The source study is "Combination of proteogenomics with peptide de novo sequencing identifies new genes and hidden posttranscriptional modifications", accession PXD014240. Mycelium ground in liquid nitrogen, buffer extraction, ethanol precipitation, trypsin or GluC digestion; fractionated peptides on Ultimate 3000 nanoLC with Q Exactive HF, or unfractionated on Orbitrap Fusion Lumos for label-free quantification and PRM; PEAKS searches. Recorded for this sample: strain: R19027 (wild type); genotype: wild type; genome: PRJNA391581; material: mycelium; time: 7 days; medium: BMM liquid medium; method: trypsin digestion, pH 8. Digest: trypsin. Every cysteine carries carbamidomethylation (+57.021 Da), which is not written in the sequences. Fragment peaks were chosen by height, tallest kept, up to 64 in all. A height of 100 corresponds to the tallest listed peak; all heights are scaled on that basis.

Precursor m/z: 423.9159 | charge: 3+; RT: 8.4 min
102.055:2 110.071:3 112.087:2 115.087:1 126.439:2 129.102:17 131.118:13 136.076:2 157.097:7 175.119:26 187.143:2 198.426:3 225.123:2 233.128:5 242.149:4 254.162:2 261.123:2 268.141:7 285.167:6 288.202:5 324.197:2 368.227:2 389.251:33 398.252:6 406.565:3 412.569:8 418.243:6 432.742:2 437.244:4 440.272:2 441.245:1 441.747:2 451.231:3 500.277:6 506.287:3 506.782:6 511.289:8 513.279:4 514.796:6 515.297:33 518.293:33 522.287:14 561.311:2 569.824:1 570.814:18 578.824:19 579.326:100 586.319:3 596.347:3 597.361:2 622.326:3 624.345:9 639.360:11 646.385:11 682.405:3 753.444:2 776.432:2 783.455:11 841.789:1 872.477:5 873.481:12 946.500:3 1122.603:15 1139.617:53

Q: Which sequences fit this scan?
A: LQRPEKETIR
Probability correct: 0.99
Not ruled out: nothing close

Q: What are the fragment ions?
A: 175.119 y1+, 288.202 y2+, 389.251 y3+, 518.293 y4+, 646.385 y5+, 872.477 y7+, 514.796 y8++, 578.824 y9++, 242.149 b2+, 398.252 b3+, 624.345 b5+, 441.245 b7++, 500.277 y4-H2O+, 506.287 y8-NH3++, 1139.617 y9-NH3+, 569.824 y9-H2O++, 225.123 b2-NH3+, 596.347 a5+, 102.055 Imm-E, 112.087 Imm-R-NH3

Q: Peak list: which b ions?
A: b2, b3, b5 and b7.

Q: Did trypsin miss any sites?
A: The number of missed sites is 1: after K6.

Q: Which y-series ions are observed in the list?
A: y1, y2, y3, y4, y5, y7, y8 and y9.